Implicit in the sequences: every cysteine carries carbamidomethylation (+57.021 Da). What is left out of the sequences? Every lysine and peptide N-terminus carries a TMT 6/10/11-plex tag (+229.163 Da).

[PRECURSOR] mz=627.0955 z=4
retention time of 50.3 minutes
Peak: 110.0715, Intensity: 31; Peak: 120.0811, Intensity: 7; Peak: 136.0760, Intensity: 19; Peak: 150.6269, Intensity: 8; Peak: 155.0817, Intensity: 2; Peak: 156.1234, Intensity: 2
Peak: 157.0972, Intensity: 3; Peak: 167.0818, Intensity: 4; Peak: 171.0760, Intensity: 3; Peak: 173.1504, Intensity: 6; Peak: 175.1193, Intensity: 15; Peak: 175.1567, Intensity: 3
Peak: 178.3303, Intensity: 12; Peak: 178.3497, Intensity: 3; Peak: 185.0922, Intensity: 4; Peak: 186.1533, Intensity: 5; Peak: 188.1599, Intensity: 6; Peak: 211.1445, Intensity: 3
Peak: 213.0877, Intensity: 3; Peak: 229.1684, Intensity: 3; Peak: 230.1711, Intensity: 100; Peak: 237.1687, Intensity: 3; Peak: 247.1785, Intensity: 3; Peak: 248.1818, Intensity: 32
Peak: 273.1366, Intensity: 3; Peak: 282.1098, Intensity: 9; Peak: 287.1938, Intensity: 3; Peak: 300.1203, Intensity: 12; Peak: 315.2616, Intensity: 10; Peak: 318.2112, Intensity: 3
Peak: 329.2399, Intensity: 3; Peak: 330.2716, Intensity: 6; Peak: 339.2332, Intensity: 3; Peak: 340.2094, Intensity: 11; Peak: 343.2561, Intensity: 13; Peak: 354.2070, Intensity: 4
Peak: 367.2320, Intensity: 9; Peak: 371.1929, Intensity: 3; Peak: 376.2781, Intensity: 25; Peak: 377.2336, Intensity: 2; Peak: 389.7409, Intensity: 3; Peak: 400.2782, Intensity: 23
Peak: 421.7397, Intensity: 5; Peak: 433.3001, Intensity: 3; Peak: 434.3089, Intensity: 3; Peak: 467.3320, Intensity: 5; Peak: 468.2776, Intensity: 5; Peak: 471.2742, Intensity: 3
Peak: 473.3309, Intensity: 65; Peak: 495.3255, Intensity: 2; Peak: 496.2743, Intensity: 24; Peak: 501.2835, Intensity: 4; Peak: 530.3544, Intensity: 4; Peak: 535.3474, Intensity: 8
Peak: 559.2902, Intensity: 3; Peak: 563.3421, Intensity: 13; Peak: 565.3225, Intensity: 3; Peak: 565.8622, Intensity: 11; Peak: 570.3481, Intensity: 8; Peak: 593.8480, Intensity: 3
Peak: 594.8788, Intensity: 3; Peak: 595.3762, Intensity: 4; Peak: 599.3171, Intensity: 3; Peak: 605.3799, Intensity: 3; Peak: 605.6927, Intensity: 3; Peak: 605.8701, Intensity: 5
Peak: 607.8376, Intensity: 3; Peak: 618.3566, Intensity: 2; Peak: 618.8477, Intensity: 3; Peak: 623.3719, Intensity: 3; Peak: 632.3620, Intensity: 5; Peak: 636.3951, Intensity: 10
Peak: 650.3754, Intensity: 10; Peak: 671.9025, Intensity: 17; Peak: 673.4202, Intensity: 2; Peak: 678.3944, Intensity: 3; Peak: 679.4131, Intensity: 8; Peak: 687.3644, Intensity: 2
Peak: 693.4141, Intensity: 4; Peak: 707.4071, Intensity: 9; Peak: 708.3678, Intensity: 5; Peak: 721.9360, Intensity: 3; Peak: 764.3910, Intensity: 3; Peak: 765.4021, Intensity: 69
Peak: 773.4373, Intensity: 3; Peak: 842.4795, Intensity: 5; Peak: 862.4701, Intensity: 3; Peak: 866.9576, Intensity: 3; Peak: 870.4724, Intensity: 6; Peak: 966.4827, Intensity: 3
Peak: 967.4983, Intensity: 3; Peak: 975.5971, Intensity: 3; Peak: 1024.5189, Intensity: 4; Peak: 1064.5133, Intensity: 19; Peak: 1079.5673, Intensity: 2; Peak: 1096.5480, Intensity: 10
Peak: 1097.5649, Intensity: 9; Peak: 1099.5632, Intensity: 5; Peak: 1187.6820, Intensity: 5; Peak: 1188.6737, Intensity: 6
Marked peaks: imm H at 110.0715 | imm Y at 136.0760 | internal PS-CO at 157.0972 | internal PS-H2O at 167.0818 | internal PS at 185.0922 | internal DP at 213.0877 | intact tag at 230.1711 | y2²⁺ at 237.1687 | internal SDP-H2O at 282.1098 | internal SDP at 300.1203 | a1 at 315.2616 | b1 at 343.2561 | y1 at 376.2781 | b2 at 400.2782 | internal KH-CO at 467.3320 | y2 at 473.3309 | internal KH at 495.3255 | a3 at 535.3474 | b3 at 563.3421 | y5²⁺ at 565.8622 | internal PDK at 570.3481 | y6²⁺ at 623.3719 | b4-H2O at 632.3620 | y3 at 636.3951 | b4 at 650.3754 | y7²⁺ at 671.9025 | internal PDKH at 707.4071 | b5 at 765.4021 | b12²⁺ at 866.9576 | internal PDKHY at 870.4724 | b8 at 1064.5133
Best candidate: IGYSDPSDVPDKHYPK
P(correct): 99%
Next best: none
Modifications: only the fixed ones
Elemental formula: C106[13C]12H180N23[15N]3O33
Monoisotopic mass: 2504.3520 Da
Backbone bonds with an ion: 13 of 15
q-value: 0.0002
Taxon: Homo sapiens
Stretches of unproven order: P6-D8

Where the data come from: The sample material stems from Homo sapiens. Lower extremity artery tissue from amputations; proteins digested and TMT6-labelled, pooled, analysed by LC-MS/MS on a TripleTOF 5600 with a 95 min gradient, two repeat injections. Digestion: trypsin. Peptides were fragmented with HCD and the spectra were recorded on TripleTOF 5600.